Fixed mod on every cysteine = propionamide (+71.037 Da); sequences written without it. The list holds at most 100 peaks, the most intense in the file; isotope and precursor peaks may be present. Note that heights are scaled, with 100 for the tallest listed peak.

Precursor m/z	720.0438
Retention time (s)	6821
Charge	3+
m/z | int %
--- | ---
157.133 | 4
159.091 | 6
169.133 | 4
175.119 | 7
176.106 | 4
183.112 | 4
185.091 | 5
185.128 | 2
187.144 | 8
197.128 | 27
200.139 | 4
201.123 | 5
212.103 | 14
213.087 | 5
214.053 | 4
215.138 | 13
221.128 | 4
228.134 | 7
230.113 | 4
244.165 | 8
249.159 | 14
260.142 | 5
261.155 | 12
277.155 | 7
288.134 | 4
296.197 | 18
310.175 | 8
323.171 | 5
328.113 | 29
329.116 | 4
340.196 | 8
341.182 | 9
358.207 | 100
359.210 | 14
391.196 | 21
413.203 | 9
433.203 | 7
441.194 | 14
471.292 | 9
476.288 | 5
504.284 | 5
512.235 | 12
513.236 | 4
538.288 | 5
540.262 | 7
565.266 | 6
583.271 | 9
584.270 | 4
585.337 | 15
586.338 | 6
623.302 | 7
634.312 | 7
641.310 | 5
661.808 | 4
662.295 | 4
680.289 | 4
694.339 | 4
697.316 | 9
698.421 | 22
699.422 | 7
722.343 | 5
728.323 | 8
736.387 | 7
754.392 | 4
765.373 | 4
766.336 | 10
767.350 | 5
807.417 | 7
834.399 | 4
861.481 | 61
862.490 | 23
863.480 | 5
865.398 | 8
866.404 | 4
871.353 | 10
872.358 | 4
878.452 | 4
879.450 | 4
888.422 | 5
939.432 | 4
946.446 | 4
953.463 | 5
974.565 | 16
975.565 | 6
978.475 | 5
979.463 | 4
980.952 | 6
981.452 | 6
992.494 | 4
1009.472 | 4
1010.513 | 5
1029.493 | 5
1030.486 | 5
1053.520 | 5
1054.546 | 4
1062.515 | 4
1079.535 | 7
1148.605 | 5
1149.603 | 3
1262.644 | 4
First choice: LTVPDDIAANCIYLNIPNK
Estimated probability: 0.99
Molecular formula: C96H156N24O30S
Calculated monoisotopic mass: 2157.1140 Da
Precursor error: -2.0 ppm
Intensity explained: 71%
Protein match: N(G),N(G)-dimethylarginine dimethylaminohydrolase 1 (DDAH1, O94760)
Residues: 212-230
Protein's organism: Homo sapiens
Residues the ladder does not order: L1-T2, V3-D6, N18-K19
Identified fragments:
157.133 int IA-CO
183.112 int TV-H2O
185.091 int PD-CO
185.128 int IA
187.144 a2
197.128 b2-H2O
200.139 int LN-CO
201.123 int TV
212.103 int PN
213.087 int PD
215.138 b2
228.134 int LN
249.159 int IY-CO
260.142 int CI-CO
261.155 y2
277.155 int IY
288.134 int CI
296.197 b3-H2O
328.113 int PDD
329.116 int PDD isotope
340.196 y3-H2O
341.182 y3-NH3
358.207 y3
359.210 y3 isotope
391.196 int YLN
413.203 int TVPD
441.194 int PDDI
471.292 y4
504.284 int IYLN
512.235 int PDDIA
513.236 int PDDIA isotope
583.271 int PDDIAA
584.270 int PDDIAA isotope
585.337 y5
586.338 y5 isotope
623.302 b6-H2O
641.310 b6
698.421 y6
699.422 y6 isotope
736.387 b7-H2O
754.392 b7
807.417 b8-H2O
861.481 y7
862.490 y7 isotope
878.452 b9-H2O
879.450 b9-H2O isotope
974.565 y8
975.565 y8 isotope
992.494 b10-H2O
1010.513 b10
1148.605 y9
1149.603 y9 isotope
1262.644 y10

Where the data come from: The analysed material came from Homo sapiens. Sample details: material: brain tissue, Brodmann area 39; extract: sarkosyl-insoluble fraction; clinical group: corticobasal degeneration. Proteolytic enzyme: trypsin. Acquisition details: instrument Q Exactive HF, fragmentation HCD.